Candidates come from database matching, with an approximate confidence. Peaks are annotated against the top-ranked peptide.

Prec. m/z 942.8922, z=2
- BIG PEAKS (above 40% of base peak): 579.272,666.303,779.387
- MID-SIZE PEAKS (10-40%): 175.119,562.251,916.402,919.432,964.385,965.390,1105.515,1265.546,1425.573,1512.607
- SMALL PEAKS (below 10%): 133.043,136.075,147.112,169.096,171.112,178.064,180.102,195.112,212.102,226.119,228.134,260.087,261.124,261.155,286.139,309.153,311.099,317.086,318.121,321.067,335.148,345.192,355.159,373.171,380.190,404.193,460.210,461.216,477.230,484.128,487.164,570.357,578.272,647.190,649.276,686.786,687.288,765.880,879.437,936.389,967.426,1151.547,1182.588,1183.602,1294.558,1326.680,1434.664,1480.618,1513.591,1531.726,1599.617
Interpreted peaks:
- y1 +R, 175.119
- y2 +C[Carbamidomethyl], 335.148
- y4 +PF, 579.272
- y5 +S, 666.303
- y6 +I, 779.387
- y8 +YY, 1105.515
- y9 +C[Carbamidomethyl], 1265.546
- y10 +C[Carbamidomethyl], 1425.573
- y11 +S, 1512.607
- b2 +LG, 171.112
- b3 +D, 286.139
- b4 +S, 373.171
- y2-17, 318.121
- y5-17, 649.276
- b4-18, 355.159
- internal-GDS, 260.087
- internal-C[Carbamidomethyl]C[Carbamidomethyl], 321.067
- internal-C[Carbamidomethyl]YY, 487.164
- C(cam) immonium, 133.043
- Y immonium, 136.075
Shortlist:
#1 LGDSSC[Carbamidomethyl]C[Carbamidomethyl]YYISPFC[Carbamidomethyl]R	0.99
Molecular formula: C80H117N21O26S3 | Theoretical neutral mass: 1883.7641 Da | Share of listed intensity explained: 62% | Taxon: Mus musculus

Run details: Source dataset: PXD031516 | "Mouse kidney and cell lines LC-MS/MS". Sample species: Mus musculus. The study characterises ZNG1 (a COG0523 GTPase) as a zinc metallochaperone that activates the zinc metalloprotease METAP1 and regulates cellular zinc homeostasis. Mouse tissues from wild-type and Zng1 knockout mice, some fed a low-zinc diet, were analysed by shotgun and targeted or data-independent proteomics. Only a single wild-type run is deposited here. Sample conditions: genotype: wild type. Enzyme used for proteolysis: trypsin. Fragmented using HCD.